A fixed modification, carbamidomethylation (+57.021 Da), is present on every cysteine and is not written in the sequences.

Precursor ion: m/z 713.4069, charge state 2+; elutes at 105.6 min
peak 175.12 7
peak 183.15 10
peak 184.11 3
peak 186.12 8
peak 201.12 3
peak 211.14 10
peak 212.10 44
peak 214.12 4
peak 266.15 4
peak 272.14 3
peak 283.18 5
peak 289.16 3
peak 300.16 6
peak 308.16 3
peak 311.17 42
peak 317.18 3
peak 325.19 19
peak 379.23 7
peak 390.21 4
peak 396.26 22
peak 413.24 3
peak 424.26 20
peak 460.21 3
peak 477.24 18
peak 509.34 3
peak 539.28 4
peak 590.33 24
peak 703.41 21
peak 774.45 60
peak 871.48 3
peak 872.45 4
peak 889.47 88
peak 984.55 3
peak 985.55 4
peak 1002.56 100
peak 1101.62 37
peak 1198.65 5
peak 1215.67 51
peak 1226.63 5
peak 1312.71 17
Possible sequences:
#1 LPNVIDALLSTNR, probability 0.99
PTMs: none
Molecular formula: C62H108N18O20
Theoretical neutral mass: 1424.7987 Da
Precursor mass error: +0.4 ppm
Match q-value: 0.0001
Precursor neutral mass: 1424.799 Da
Fragment assignments: {"y1": 175.12, "y2": 289.16, "y3": 390.21, "y4": 477.24, "y5": 590.33, "y6": 703.41, "y7": 774.45, "y8": 889.47, "y9": 1002.56, "y10": 1101.62, "y11": 1215.67, "b2": 211.14, "b3": 325.19, "b4": 424.26, "y2-NH3": 272.14, "y4-NH3": 460.21, "y8-NH3": 872.45, "y9-H2O": 984.55, "y11-NH3": 1198.65, "b3-NH3": 308.16, "a2": 183.15, "a4": 396.26, "PN-CO internal": 184.11, "NV-CO internal": 186.12, "LS internal": 201.12, "PN internal": 212.10, "NV internal": 214.12, "IDA internal": 300.16, "PNV internal": 311.17, "IDAL internal": 413.24, "PNVID internal": 539.28}

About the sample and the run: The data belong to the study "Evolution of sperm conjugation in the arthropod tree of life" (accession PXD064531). Experimental condition: organism: Cuerna striata; material: spermatostyles (pooled from several males); extract: SDS-PAGE gel slice, in-gel tryptic digest; fraction: gel slice 3. Digestion protease: trypsin. Analysis was carried out on Orbitrap Fusion Lumos.